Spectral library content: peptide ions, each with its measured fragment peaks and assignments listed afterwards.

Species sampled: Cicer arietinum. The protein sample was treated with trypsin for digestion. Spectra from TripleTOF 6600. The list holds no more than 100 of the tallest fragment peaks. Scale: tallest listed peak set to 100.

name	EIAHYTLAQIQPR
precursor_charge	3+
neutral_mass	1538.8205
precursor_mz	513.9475
#Mass|Relative intensity|Annotation
101.07|15|immonium Q
120.08|12|
136.07|19|immonium Y
175.12|19|y1
185.16|37|
197.13|23|
200.10|23|
209.10|19|AH internal
213.16|12|
215.14|15|a2
226.12|12|b4^2
255.14|12|y2-NH3
272.17|69|y2
340.15|12|
340.20|12|
368.20|12|
372.16|12|
383.21|12|y3-NH3
400.23|65|y3
442.91|19|
443.25|35|
443.59|12|
451.22|19|b4
470.24|12|
540.81|27|
596.28|24|b5-H2O
615.35|19|
624.35|46|y5-NH3
641.37|100|y5
680.32|15|
695.38|35|y6-NH3
697.34|31|b6-H2O
698.33|27|
712.40|59|y6
715.35|31|b6
782.41|12|
792.41|28|
810.41|38|b7-H2O
828.43|27|b7
881.44|9|b8-H2O
882.45|12|
898.45|12|
899.46|42|b8
916.49|8|
926.55|8|y8
959.56|23|
1009.49|12|
1010.52|8|
1027.52|30|b9
1031.57|8|
1080.62|12|
1229.67|8|
1230.69|3|
1326.73|82|
//
Certainty: 99%

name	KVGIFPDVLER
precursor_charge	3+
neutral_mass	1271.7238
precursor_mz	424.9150
#Mass|Relative intensity|Annotation
120.08|69|immonium F
130.06|14|
147.08|14|
175.12|14|y1
197.12|7|
213.08|21|
213.11|7|
231.15|21|
304.16|42|y2
385.26|14|
398.28|62|b4
403.19|14|
403.24|7|
417.24|55|y3
516.31|28|y4
517.33|21|
545.36|28|
601.24|14|
631.33|28|y5
710.38|14|y6-H2O
717.23|7|
717.30|7|
728.40|100|y6
757.42|97|b7
758.44|14|
787.10|6|
802.39|6|
856.48|14|b8
875.30|6|
901.35|6|
976.76|6|
//
Certainty: 99%

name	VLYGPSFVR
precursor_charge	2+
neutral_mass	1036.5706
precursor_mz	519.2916
#Mass|Relative intensity|Annotation
119.05|2|
129.05|2|
136.08|10|immonium Y
147.06|16|
173.13|2|
175.11|2|
185.07|2|
185.16|49|a2
201.12|2|
213.16|31|b2
221.09|8|YG internal
223.06|3|
244.17|4|
281.05|61|
303.17|7|y5^2
326.97|3|
341.01|7|
355.06|4|
415.04|21|
421.25|5|y3
433.24|4|b4
458.30|8|
471.29|3|
503.10|5|
557.36|14|
570.21|4|
605.34|18|y5
662.36|43|y6
669.28|13|
670.44|5|
691.38|4|
765.35|3|
782.37|12|
808.37|2|
825.42|7|
825.43|100|y7
826.42|9|y7 13C
838.44|5|
867.44|2|
895.45|6|
938.49|3|
938.51|8|y8
1644.69|2|
//
Certainty: 99%

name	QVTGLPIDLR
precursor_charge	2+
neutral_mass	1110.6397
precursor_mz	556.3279
#Mass|Relative intensity|Annotation
120.08|4|
136.08|9|
155.12|4|
159.09|4|
170.06|3|
175.12|9|y1
182.13|24|
183.11|22|
183.15|4|
185.17|8|
200.14|38|a2
210.12|11|b2-H2O
213.16|5|
226.12|6|
228.13|10|b2
271.17|4|
272.17|4|
277.16|6|
288.20|66|y2
294.14|14|
307.19|4|y5^2
311.17|9|b3-H2O
312.16|9|b3-NH3
325.16|4|
326.17|8|PID internal
341.18|3|
351.17|22|
368.20|7|b4-H2O
369.18|19|b4-NH3
386.21|4|b4
403.23|9|y3
439.25|3|
453.28|4|
471.29|3|
481.28|8|b5-H2O
482.26|7|b5-NH3
499.29|5|b5
538.32|4|
547.32|31|parent-H2O^2
547.82|5|parent-NH3^2
589.81|2|
596.34|4|b6
611.47|3|
613.37|100|y5
633.25|2|
642.33|3|
726.45|8|y6
755.42|2|
783.47|34|y7
788.42|2|
806.45|17|b8-H2O
807.42|4|b8-NH3
840.52|4|
884.52|90|y8
921.45|1|
934.48|3|
952.50|14|
954.53|1|
983.59|9|y9
1064.53|1|
1160.61|1|
1177.61|2|
1178.65|1|
//
Certainty: 99%